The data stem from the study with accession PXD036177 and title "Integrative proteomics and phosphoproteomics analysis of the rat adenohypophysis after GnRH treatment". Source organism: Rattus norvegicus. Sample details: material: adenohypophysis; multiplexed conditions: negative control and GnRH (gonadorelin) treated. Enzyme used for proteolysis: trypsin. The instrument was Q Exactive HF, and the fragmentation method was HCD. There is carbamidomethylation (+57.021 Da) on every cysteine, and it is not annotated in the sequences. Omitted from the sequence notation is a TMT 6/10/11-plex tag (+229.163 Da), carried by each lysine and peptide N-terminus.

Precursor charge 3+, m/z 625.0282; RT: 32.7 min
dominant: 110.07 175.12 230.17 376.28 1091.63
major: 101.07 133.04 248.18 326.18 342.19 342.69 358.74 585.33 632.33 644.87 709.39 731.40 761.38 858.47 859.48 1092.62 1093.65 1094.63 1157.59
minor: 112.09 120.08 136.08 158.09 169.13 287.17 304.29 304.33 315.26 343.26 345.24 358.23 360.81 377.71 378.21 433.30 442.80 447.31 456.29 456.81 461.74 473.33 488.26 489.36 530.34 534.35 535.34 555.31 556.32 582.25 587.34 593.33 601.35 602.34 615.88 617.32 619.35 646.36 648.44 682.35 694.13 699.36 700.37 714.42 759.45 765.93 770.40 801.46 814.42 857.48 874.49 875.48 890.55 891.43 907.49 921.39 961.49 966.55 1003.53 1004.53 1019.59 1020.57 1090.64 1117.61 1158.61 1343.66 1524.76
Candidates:
* KEPVFNDELPAR, very high
Chemical formula: C79[13C]8H139N19[15N]2O24
Calculated mass: 1872.0511 Da
Mass error: +6.2 ppm
Intensity explained: 31%
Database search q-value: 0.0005
Residues whose order the peaks leave open: K1-E2, P3-V4, P10-A11
Explained peaks: 112.09 [imm. R-17], 120.08 [imm. F], 158.09 [y1-17], 175.12 [y1], 230.17 [intact tag], 326.18 [y3-17], 358.74 [b2^2], 456.29 [y4], 456.81 [b4^2], 530.34 [b5^2], 585.33 [y5], 587.34 [b6^2], 619.35 [precursor-17^3], 644.87 [b7^2], 682.35 [y6-18], 700.37 [y6], 709.39 [b8^2], 765.93 [b9^2], 814.42 [y7], 961.49 [y8], 1157.59 [y10]